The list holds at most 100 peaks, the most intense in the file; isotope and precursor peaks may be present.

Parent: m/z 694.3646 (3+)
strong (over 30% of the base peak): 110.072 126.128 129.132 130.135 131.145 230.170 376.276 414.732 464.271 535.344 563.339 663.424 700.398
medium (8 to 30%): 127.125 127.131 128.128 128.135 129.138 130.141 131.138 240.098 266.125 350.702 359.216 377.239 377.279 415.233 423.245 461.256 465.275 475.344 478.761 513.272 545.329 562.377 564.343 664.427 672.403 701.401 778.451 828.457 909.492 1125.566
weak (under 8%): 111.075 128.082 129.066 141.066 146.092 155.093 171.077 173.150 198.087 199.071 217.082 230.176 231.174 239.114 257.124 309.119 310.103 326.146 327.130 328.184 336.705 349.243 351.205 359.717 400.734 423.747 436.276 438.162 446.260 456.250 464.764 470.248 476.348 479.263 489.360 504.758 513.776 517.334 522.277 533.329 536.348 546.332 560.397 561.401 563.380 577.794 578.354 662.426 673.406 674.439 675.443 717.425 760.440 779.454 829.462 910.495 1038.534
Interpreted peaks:
| m/z | ion |
|---|---|
| 110.072 | imm H |
| 111.075 | imm H iso1 |
| 126.128 | reporter |
| 127.125 | reporter |
| 127.131 | reporter |
| 128.128 | reporter |
| 128.135 | reporter |
| 129.132 | reporter |
| 129.138 | reporter |
| 130.135 | reporter |
| 130.141 | reporter |
| 131.138 | reporter |
| 131.145 | reporter |
| 199.071 | int. SE-H2O |
| 217.082 | int. SE |
| 230.170 | cleaved tag |
| 231.174 | cleaved tag iso1 |
| 257.124 | int. QQ |
| 266.125 | int. HQ |
| 349.243 | a1 |
| 350.702 | b4²⁺ |
| 351.205 | b4²⁺ iso1 |
| 376.276 | y1 |
| 377.239 | b1 |
| 377.279 | y1 iso1 |
| 414.732 | b5²⁺ |
| 415.233 | b5²⁺ iso1 |
| 436.276 | a2 |
| 446.260 | b2-H2O |
| 464.271 | b2 |
| 465.275 | b2 iso1 |
| 470.248 | b6-NH3²⁺ |
| 475.344 | y2 |
| 476.348 | y2 iso1 |
| 478.761 | b6²⁺ |
| 479.263 | b6²⁺ iso1 |
| 513.272 | b7-H2O²⁺ |
| 513.776 | b7-H2O²⁺ iso1 |
| 522.277 | b7²⁺ |
| 535.344 | a3 |
| 536.348 | a3 iso1 |
| 545.329 | b3-H2O |
| 546.332 | b3-H2O iso1 |
| 562.377 | y3 |
| 563.339 | b3 |
| 563.380 | y3 iso1 |
| 564.343 | b3 iso1 |
| 577.794 | b8-H2O²⁺ |
| 663.424 | y4 |
| 664.427 | y4 iso1 |
| 672.403 | a4 |
| 673.406 | a4 iso1 |
| 700.398 | b4 |
| 701.401 | b4 iso1 |
| 760.440 | y5-H2O |
| 778.451 | y5 |
| 779.454 | y5 iso1 |
| 828.457 | b5 |
| 829.462 | b5 iso1 |
| 909.492 | y6 |
| 910.495 | y6 iso1 |
| 1038.534 | y7 |
| 1125.566 | y8 |
Best hit: [+229.1629]-FSVHQQSEMDTSVK[+229.1629], very strong
PTMs: a TMT 6/10/11-plex tag on the N-terminus and a TMT 6/10/11-plex tag on K14
Monoisotopic mass: 2080.0665 Da
Error: +2.6 ppm
Share of listed intensity explained: 86%
Backbone bonds with an ion: 13 of 13
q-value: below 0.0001
Source protein: Integrin alpha-V (ITGAV, P06756)
Position in protein: 729-742
Measured neutral mass: 2080.072 Da

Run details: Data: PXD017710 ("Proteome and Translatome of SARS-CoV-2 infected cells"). The sample analysed here came from Homo sapiens. The sample: run type: fraction series; material: cells; fraction: 7. Digest: trypsin. Instrument and fragmentation method: Q Exactive HF, HCD.